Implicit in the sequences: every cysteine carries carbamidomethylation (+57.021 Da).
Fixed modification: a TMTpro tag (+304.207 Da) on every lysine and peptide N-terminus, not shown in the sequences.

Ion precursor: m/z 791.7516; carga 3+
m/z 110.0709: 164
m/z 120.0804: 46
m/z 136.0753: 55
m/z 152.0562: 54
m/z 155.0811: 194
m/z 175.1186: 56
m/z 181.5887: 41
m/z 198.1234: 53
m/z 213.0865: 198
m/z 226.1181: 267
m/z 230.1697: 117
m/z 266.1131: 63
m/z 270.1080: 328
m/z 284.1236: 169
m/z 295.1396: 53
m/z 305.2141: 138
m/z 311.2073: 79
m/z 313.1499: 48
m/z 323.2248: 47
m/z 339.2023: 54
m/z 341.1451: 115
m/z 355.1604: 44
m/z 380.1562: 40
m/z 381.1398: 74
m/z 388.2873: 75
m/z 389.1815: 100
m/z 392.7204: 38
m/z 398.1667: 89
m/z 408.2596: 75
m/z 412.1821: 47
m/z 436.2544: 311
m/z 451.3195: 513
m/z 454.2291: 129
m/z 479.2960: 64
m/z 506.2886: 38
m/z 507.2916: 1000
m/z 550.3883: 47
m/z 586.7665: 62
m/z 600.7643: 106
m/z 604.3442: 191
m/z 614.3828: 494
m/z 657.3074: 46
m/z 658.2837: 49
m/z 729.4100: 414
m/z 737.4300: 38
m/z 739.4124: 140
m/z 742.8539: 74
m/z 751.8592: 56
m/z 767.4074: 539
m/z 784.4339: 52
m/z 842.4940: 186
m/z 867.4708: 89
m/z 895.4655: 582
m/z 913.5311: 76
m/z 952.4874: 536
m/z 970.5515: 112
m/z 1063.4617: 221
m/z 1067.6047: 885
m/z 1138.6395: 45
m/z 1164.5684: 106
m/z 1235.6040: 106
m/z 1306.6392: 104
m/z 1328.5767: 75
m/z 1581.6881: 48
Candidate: MAPYQGPDAAPGALDYK
Match probability: 99%
Chemical formula: C95[13C]14H167N21[15N]4O31S
Mass error: -0.1 ppm
Share of listed intensity explained: 81%
Bonds covered: 15 of 16
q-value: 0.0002
Residues whose order the peaks leave open: P7-D8
Fragment matches: Y immonium 136.0753 | internal GP 155.0811 | internal PD 213.0865 | internal APG 226.1181 | internal GPD 270.1080 | internal PDA 284.1236 | intact tag 305.2141 | internal PGAL 339.2023 | internal GPDA 341.1451 | internal PDAA 355.1604 | internal PYQ 389.1815 | internal QGPD 398.1667 | a1+ 408.2596 | b1+ 436.2544 | y1+ 451.3195 | internal PGALD 454.2291 | a2+ 479.2960 | b2+ 507.2916 | b3+ 604.3442 | y2+ 614.3828 | internal PYQGPD 658.2837 | y3+ 729.4100 | a4+ 739.4124 | b4+ 767.4074 | y4+ 842.4940 | a5+ 867.4708 | b5+ 895.4655 | y5+ 913.5311 | b6+ 952.4874 | y6+ 970.5515 | y7+ 1067.6047 | y8+ 1138.6395 | b8+ 1164.5684 | b9+ 1235.6040 | b10+ 1306.6392

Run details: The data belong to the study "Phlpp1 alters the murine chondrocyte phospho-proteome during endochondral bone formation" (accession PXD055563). organism=Mus musculus. Conditions of this sample: material: chondrocytes; extract: phosphopeptide enriched (Fe-NTA); fraction: 04. Proteins were proteolysed with trypsin. Recorded on Orbitrap Fusion Lumos.